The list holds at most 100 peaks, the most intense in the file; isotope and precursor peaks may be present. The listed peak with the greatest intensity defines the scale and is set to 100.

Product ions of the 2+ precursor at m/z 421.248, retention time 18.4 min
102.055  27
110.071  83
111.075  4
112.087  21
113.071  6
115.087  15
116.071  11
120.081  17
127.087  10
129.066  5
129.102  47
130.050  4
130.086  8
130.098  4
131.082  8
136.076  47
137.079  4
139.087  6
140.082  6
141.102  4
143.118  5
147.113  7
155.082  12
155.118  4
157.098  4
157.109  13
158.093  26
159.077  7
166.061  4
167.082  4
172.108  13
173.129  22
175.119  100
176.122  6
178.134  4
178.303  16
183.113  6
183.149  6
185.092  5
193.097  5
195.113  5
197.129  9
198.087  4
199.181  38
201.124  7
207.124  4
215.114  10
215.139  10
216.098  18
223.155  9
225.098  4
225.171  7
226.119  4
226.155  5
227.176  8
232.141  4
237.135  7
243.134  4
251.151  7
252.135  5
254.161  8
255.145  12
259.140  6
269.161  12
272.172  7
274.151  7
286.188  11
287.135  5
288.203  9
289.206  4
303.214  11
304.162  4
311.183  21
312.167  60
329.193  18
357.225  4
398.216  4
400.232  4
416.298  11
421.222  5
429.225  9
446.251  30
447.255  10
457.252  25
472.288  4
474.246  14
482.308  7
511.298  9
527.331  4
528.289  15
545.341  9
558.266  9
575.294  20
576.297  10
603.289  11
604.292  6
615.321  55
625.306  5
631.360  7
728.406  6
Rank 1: LLSAGAPGR (near certain)
Explained intensity: 37%; Cleavages seen: 8 of 8; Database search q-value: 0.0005; Protein match: Condensation domain-containing protein (O3P69_001939, A0AAW0V1J0); Protein positions: 117-125; Organism: Scylla paramamosain; Observed mass: 840.481 Da
Fragment matches:
175.119	y1
232.141	y2
329.193	y3
400.232	y4
457.252	y5
528.289	y6
615.321	y7
728.406	y8
227.176	b2
157.109	y1-18
158.093	y1-17
215.114	y2-17
311.183	y3-18
312.167	y3-17
199.181	a2
198.087	internal SAG-18
216.098	internal SAG
226.119	internal GAP
287.135	internal SAGA
112.087	immonium R-17
176.122	y1 isotope

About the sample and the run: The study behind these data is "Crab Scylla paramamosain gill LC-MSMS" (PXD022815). Organism of origin: Scylla paramamosain. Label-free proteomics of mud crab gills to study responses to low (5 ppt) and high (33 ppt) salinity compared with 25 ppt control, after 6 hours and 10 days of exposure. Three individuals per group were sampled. Digestion of the proteins employed trypsin. MS instrument: Orbitrap Fusion Lumos | fragmentation: HCD.